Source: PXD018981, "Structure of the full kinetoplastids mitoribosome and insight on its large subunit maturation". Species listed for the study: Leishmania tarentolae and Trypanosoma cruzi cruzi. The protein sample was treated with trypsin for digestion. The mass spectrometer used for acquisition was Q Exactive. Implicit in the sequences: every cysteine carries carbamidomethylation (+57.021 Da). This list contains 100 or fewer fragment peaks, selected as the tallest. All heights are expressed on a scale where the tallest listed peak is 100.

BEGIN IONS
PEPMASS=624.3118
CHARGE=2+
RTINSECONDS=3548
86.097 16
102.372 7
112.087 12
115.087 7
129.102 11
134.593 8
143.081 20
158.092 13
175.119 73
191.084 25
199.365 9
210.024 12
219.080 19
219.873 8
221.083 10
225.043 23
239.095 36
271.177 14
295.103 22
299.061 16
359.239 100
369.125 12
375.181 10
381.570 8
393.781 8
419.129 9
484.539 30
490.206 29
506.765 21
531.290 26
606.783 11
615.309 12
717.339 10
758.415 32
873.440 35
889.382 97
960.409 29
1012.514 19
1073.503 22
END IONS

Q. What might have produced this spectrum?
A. SMRDQVGDAIR
Conf.: 99%

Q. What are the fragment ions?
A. L/I immonium = 86.097, R-NH3 immonium = 112.087, y1-NH3 = 158.092, y1 = 175.119, a2 = 191.084, b2 = 219.080, y2-NH3 = 271.177, y3 = 359.239, b3 = 375.181, b4 = 490.206, y9-NH3²⁺ = 506.765, y5 = 531.290, parent-H2O²⁺ = 615.309, b6 = 717.339, y7 = 758.415, y8 = 873.440, b8 = 889.382, b9 = 960.409, y9-NH3 = 1012.514, b10 = 1073.503

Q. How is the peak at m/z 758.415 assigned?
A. Ion: y7. m/z: 758.415. Corresponds to the last 7 residues (QVGDAIR), charge 1+.